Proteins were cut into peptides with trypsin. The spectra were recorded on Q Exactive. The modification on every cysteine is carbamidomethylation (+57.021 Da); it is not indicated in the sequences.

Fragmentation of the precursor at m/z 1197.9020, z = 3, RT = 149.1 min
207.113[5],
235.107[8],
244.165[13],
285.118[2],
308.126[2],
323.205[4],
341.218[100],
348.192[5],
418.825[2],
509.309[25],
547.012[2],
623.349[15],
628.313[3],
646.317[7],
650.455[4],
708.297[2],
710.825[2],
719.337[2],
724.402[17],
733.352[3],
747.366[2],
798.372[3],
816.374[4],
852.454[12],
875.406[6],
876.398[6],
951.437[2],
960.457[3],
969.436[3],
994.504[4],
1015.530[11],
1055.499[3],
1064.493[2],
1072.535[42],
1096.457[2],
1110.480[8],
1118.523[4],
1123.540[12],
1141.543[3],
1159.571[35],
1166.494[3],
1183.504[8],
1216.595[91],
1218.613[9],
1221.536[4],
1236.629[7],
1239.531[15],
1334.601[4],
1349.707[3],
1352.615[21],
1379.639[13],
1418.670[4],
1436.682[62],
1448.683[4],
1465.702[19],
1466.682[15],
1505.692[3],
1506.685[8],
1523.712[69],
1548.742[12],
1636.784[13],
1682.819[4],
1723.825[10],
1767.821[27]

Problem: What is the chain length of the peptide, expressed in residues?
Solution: A total of 35 residues.

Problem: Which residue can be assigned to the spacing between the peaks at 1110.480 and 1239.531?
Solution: The difference is 129.051, which corresponds to glutamate (E), residue mass 129.043.

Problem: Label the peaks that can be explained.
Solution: [(244.165, "y2 +PK"), (341.218, "y3 +P"), (509.309, "y5 +PA"), (623.349, "y6 +N"), (724.402, "y7 +T"), (852.454, "y8 +Q"), (1015.530, "y9 +Y"), (1072.535, "y10 +G"), (1159.571, "y11 +S"), (1216.595, "y12 +G"), (1436.682, "y14 +GY"), (1523.712, "y15 +S"), (1636.784, "y16 +I"), (1723.825, "y17 +S"), (235.107, "b2 +AY"), (348.192, "b3 +L"), (646.317, "b7"), (747.366, "b8 +T"), (1110.480, "b11 +S(+79.97)PV"), (1239.531, "b12 +E"), (1352.615, "b13 +L"), (1465.702, "b14 +I"), (1767.821, "b17 +TNS"), (323.205, "y3-H2O"), (1418.670, "y14-H2O"), (1505.692, "y15-H2O"), (1506.685, "y15-NH3"), (628.313, "b7-H2O"), (1141.543, "b12-H3PO4"), (1334.601, "b13-H2O"), (1548.742, "b15-H2O"), (207.113, "a2"), (308.126, "internal SGY")]

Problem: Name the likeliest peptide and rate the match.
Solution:
* AYLGPGSTS(+79.97)PVELITNSTSISGYGSGYQTNPAPPK: 98%

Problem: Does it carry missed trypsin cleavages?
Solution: None present.